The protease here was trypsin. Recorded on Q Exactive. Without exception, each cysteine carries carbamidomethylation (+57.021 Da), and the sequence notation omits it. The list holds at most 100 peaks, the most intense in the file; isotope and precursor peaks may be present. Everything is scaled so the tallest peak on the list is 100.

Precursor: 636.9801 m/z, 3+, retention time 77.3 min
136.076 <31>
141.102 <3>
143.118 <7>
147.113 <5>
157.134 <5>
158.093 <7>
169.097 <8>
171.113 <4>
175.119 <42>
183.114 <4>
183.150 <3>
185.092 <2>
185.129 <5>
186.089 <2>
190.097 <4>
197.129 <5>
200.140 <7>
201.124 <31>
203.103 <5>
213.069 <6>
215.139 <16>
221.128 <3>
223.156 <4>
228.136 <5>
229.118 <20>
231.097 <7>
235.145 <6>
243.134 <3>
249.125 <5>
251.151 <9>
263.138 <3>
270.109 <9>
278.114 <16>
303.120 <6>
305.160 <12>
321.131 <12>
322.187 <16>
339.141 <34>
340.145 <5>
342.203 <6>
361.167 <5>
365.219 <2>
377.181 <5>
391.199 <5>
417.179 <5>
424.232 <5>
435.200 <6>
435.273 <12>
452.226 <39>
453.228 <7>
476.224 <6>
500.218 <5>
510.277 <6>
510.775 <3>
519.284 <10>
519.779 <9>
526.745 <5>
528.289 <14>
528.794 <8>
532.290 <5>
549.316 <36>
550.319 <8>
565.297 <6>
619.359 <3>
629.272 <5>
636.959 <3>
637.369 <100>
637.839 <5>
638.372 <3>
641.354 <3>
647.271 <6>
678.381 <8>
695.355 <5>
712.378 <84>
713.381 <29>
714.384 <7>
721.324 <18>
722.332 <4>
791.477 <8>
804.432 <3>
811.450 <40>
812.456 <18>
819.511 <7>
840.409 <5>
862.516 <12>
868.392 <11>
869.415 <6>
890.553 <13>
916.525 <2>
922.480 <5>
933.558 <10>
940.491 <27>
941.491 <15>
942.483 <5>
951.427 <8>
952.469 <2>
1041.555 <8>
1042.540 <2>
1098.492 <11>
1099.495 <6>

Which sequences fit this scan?
NSHLPGDFTEVYNIFR
Match probability: 99%

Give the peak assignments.
y1 at 175.12, y2 at 322.19, y3 at 435.27, y4 at 549.32, y5 at 712.38, y6 at 811.45, y7 at 940.49, b3 at 339.14, b4 at 452.23, b7 at 721.32, b7 2+ at 361.17, b8 at 868.39, b10 at 1098.49, y1-NH3 at 158.09, y2-NH3 at 305.16, y4-NH3 at 532.29, y5-NH3 at 695.36, y7-H2O at 922.48, b3-H2O at 321.13, b4-NH3 at 435.20, b9-H2O at 951.43, b9-H2O 2+ at 476.22, a4 at 424.23, NI-CO internal at 200.14, EV-CO internal at 201.12, TE-CO internal at 203.10, FT-CO internal at 221.13, HL-CO internal at 223.16, NI internal at 228.14, EV internal at 229.12, TE internal at 231.10, VY-CO internal at 235.15, FT internal at 249.13, HL internal at 251.15, VY internal at 263.14, PGD internal at 270.11, YN internal at 278.11, VYN internal at 377.18, YNI internal at 391.20, PGDF internal at 417.18, PGDFTE internal at 647.27, imm(Y) at 136.08, b3 isotope at 340.15, b4 isotope at 453.23, y4 isotope at 550.32, y5 isotope at 713.38, y5 2nd isotope at 714.38, b7 isotope at 722.33, y6 isotope at 812.46, y7 isotope at 941.49, b10 isotope at 1099.50

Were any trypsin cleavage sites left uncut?
The peptide contains none.

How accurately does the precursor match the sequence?
The calculated m/z comes out at 636.9795, for an error of +1.0 ppm.

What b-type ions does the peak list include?
b3, b4, b7, b8 and b10.